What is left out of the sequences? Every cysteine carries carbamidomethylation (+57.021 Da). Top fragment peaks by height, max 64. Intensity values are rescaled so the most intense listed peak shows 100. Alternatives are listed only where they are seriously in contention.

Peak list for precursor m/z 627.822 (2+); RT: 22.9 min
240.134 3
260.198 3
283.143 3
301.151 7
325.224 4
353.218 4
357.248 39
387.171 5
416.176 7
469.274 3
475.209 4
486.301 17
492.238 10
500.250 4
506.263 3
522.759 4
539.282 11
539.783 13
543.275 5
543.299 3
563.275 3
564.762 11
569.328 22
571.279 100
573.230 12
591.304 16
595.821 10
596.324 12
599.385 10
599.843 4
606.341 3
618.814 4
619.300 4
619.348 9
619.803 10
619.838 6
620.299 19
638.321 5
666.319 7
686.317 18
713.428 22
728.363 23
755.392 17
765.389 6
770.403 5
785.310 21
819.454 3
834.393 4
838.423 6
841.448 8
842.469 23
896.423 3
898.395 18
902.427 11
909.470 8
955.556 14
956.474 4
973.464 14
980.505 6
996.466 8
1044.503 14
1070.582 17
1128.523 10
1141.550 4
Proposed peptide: IPAAM[Oxidation]GEPDPLK 99%
Modifications: oxidation on M5; Chemical formula: C55H91N13O18S
Explained peaks:
m/z 240.134: internal PAA
m/z 260.198: y2
m/z 325.224: a4
m/z 353.218: b4
m/z 357.248: y3
m/z 387.171: internal PAAM[Oxidation]
m/z 500.250: b5
m/z 522.759: y10 2+
m/z 539.282: y11-CH4SO 2+
m/z 539.783: y11-CH4SO 2+ isotope
m/z 569.328: y5
m/z 571.279: y11 2+
m/z 573.230: internal PAAM[Oxidation]GE
m/z 595.821: precursor-CH4SO 2+
m/z 596.324: precursor-CH4SO 2+ isotope
m/z 618.814: precursor-H2O 2+
m/z 686.317: b7
m/z 755.392: y7
m/z 834.393: b9-CH4SO
m/z 838.423: y8-CH4SO
m/z 898.395: b9
m/z 902.427: y8
m/z 909.470: y9-CH4SO
m/z 973.464: y9
m/z 980.505: y10-CH4SO
m/z 1044.503: y10
m/z 1141.550: y11
Probably co-isolated: GKDLENLPITR [z=2] - b3 301.151, y4 486.301, b5 543.275, y5 599.385, y6 713.428, b7 770.403, y7 842.469, y8 955.556, y9 1070.582

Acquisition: Source species: Flavobacterium sp. F52. Sample details: strain: DSM2064 (UW101); material: whole cells; medium: minimal A medium with xyloglucan. enzyme=trypsin. Instrument = Orbitrap Fusion.